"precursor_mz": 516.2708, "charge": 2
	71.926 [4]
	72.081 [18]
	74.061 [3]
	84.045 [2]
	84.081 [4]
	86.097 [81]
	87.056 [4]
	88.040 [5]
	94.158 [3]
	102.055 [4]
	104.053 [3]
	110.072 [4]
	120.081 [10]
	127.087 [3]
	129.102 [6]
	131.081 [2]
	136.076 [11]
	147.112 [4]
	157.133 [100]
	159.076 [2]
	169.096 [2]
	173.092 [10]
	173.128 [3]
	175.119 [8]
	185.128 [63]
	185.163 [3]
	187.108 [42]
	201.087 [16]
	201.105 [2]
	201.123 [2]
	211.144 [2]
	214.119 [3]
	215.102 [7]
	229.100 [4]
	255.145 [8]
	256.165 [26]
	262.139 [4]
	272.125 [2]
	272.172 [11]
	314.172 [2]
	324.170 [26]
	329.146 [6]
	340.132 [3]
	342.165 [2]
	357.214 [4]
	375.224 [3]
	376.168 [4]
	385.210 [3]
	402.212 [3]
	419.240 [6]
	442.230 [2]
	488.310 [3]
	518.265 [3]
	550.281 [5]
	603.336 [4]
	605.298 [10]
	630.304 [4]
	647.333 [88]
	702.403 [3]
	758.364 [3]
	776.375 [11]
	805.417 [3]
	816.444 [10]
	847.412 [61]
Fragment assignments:
- imm(E-H2O), 84.05
- imm(L/I), 86.10
- imm(E), 102.06
- imm(M), 104.05
- imm(F), 120.08
- a2, 157.13
- int. AE-CO, 173.09
- y1, 175.12
- b2, 185.13
- int. AE, 201.09
- int. PM-CO, 201.11
- int. PM, 229.10
- y2-NH3, 255.15
- b3, 256.17
- y2, 272.17
- int. IAE, 314.17
- y5++, 324.17
- a4, 357.21
- int. PMF, 376.17
- b4, 385.21
- y3-NH3, 402.21
- y3, 419.24
- y4, 550.28
- y5-NH3, 630.30
- y5, 647.33
- y6-H2O, 758.36
- y6, 776.38
- y7, 847.41
Best candidate: AIAEPMFPR
Assignment confidence: 0.99
Chemical formula: C47H74N12O12S
Theoretical neutral mass: 1030.5270 Da
Bond coverage: 7 of 8
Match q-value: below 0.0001
Source protein: Lipid A biosynthesis acyltransferase (Pden_1273, A1B1I4)
Measured neutral mass: 1030.527 Da
Order not fixed by the main ion series: A1-I2
Probably co-isolated: DVNVDLLDK, charge 2, m/z 515.77; its peaks: y1 147.11, b2 215.10, y2 262.14, b3 329.15, y3 375.22, y4 488.31, y5 603.34, y6 702.40, y7 816.44

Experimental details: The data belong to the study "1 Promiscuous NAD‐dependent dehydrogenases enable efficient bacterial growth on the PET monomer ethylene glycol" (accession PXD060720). The sample material stems from Paracoccus denitrificans SD1. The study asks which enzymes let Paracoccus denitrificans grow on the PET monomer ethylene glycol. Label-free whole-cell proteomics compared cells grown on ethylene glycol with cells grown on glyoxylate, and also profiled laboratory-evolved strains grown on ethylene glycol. Cleavage enzyme: trypsin. Which instrument and fragmentation? Orbitrap Exploris 480 and HCD.